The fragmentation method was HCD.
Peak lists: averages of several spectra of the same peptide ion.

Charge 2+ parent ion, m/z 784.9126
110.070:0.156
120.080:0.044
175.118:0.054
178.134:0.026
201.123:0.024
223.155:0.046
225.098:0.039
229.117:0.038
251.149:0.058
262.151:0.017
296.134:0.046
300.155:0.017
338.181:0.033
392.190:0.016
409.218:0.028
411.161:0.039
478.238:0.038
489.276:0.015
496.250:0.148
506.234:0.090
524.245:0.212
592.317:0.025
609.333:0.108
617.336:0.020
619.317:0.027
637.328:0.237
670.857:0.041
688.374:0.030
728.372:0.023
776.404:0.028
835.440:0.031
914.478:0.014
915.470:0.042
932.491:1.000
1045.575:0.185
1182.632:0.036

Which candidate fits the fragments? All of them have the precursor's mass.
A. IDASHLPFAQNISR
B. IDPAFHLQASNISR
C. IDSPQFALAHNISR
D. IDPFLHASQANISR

A; IDASHLPFAQNISR. Totals of matched b and y ions: 15 for A, 6 for B, 6 for C and 7 for D.

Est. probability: 99%
Ions assigned:
- imm H, 110.070
- imm F, 120.080
- y1+, 175.118
- a2+, 201.123
- HL-CO internal, 223.155
- SH internal, 225.098
- b2+, 229.117
- HL internal, 251.149
- y2+, 262.151
- ASH internal, 296.134
- b3+, 300.155
- SHL internal, 338.181
- y7-H2O++, 409.218
- DASH internal, 411.161
- y4+, 489.276
- a5+, 496.250
- b5-H2O+, 506.234
- b5+, 524.245
- a6+, 609.333
- y5+, 617.336
- b6-H2O+, 619.317
- b6+, 637.328
- y12++, 670.857
- y6+, 688.374
- y13++, 728.372
- parent-NH3++, 776.404
- y7+, 835.440
- y8-H2O+, 914.478
- y8-NH3+, 915.470
- y8+, 932.491
- y9+, 1045.575
- y10+, 1182.632